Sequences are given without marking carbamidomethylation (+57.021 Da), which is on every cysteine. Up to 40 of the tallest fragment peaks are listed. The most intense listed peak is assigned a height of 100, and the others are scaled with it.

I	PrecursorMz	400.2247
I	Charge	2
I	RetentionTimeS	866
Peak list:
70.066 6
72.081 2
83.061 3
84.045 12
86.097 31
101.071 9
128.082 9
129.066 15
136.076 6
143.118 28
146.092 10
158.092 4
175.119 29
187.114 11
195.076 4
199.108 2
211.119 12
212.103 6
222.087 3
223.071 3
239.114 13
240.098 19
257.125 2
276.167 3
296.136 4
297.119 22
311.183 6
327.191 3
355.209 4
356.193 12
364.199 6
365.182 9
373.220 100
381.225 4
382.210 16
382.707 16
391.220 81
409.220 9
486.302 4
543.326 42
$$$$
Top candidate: QQGIPTR
How sure: 99%
Other candidates: none close
PTMs: none
Monoisotopic mass: 798.4348 Da
From protein: Methyltransferase (FRAAL4035, Q0RIJ1)
Measured neutral mass: 798.435 Da
Order taken from the database: none
Peak assignments: 70.066 = immonium P, 84.045 = immonium Q-NH3, 86.097 = immonium L/I, 101.071 = a1, 158.092 = y1-NH3, 175.119 = y1, 199.108 = internal-PT, 239.114 = b2-H2O, 240.098 = b2-NH3, 257.125 = b2, 276.167 = y2, 296.136 = b3-H2O, 297.119 = b3-NH3, 327.191 = y6-H2O++, 355.209 = y3-H2O, 356.193 = y3-NH3, 373.220 = y3, 391.220 = precursor-H2O++, 409.220 = b4-H2O, 486.302 = y4, 543.326 = y5

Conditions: This sample is of Frankia alni ACN14a origin. Sample conditions: strain: ACN14a. Proteins were subjected to digestion with trypsin. Tandem mass spectra were obtained on Q Exactive.